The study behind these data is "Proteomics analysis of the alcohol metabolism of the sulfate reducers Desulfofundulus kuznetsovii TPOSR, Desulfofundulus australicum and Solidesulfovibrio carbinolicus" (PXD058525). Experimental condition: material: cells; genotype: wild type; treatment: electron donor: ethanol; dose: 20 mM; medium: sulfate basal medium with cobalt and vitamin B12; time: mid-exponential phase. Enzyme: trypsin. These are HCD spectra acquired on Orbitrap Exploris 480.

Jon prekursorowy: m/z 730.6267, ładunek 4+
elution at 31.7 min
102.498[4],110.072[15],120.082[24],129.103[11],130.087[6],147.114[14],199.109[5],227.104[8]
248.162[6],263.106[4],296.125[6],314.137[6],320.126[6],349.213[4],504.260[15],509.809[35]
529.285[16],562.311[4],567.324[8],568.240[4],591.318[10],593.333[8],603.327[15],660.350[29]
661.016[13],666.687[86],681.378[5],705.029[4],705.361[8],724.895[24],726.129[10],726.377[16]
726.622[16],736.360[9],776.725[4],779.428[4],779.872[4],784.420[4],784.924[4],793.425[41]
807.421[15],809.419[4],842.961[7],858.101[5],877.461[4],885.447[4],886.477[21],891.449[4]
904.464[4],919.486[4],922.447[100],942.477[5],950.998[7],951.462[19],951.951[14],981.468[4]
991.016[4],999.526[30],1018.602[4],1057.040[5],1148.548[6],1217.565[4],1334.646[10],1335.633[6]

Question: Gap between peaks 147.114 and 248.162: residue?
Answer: Measured gap 101.048 versus residue mass 101.048: a match to threonine (T).

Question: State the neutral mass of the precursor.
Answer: It comes to 2918.478 Da, via (m/z − 1.00728) × 4.

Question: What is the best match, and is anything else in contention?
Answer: RFAEVGFDPESVHSLDDVGRIPFTTK
How sure: 99%

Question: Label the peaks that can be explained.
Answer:
922.447	b8
666.687	y18(3+)
793.425	y14(2+)
509.809	y9(2+)
999.526	y18(2+)
660.350	b6
120.082	imm(F)
724.895	y13(2+)
886.477	y16(2+)
529.285	y14(3+)
726.377	precursor-17(4+)
726.622	precursor-17(4+)+i
110.072	imm(H)
807.421	b7
603.327	b5
504.260	b4
147.114	y1
129.103	y1-18
1334.646	b12
591.318	y16(3+)
726.129	precursor-18(4+)
736.360	b13(2+)
593.333	y5
227.104	internal PE
567.324	y10(2+)
705.361	y19(3+)+i
842.961	y15(2+)
950.998	y17(2+)
130.087	y1-17
248.162	y2
296.125	internal PES-18
1148.548	b10
314.137	internal PES
320.126	internal GFD
681.378	y12(2+)
1057.040	y19(2+)
199.109	internal PE-28
942.477	y17-17(2+)
784.924	y14-18(2+)+i
705.029	y19(3+)
263.106	internal FD
891.449	b24(3+)
1217.565	b11-18
779.428	a7
784.420	y14-18(2+)
562.311	y15(3+)
349.213	y3
991.016	y18-17(2+)
779.872	b14(2+)
1018.602	y9

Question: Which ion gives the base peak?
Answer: Assignment for m/z 922.447: b8, i.e. the first 8 residues (RFAEVGFD), charge 1+.

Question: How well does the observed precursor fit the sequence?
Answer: With a calculated m/z of 730.6213, the error comes to +7.3 ppm.